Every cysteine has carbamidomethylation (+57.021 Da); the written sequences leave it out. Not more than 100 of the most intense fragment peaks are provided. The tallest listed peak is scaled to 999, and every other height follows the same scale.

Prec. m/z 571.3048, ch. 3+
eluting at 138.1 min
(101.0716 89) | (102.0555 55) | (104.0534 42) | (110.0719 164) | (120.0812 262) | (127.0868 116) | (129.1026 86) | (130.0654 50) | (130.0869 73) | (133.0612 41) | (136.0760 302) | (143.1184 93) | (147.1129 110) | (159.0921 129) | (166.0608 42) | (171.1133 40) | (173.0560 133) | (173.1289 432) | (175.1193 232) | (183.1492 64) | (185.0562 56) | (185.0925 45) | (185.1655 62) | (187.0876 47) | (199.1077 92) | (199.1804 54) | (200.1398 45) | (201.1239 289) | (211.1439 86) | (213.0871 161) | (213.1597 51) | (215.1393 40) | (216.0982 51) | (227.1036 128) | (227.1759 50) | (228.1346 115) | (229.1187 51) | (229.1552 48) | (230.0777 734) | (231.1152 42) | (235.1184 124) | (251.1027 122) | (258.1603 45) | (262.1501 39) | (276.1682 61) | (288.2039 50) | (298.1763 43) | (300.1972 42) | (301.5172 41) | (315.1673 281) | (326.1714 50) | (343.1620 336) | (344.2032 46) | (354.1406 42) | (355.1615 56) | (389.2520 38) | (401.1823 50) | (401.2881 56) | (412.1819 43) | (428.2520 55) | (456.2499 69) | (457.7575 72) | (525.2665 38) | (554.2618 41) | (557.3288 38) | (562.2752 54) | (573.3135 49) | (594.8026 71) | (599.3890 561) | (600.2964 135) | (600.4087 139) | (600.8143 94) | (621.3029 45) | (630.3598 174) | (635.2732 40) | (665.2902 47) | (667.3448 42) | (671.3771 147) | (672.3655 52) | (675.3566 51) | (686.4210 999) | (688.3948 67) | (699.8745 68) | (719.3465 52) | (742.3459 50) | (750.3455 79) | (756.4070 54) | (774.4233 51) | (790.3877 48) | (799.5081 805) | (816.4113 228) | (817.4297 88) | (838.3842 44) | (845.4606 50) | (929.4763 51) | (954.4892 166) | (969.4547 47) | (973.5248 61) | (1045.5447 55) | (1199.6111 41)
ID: VWDLPQQAVLHSYR
How sure: fairly confident, 90%
Modified residues: none
Elemental formula: C79H118N22O21
Theoretical neutral mass: 1710.8842 Da
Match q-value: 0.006
Order not fixed by the main ion series: V1-D3, L4-Q6, H11-Y13
What each peak is:
Imm-Q: 101.0716
Imm-H: 110.0719
Imm-Y: 136.0760
Imm-W: 159.0921
y1: 175.1193
a2: 258.1603
b3: 401.1823
y4: 562.2752
y5: 675.3566
y6-H2O: 756.4070
y6: 774.4233
y7: 845.4606
y8: 973.5248

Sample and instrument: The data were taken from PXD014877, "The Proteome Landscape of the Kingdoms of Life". Conditions of this sample: organism: Gallus gallus; fraction: high-pH fraction 7. Proteins were subjected to digestion with trypsin. Instrument: Q Exactive (fragmentation by HCD).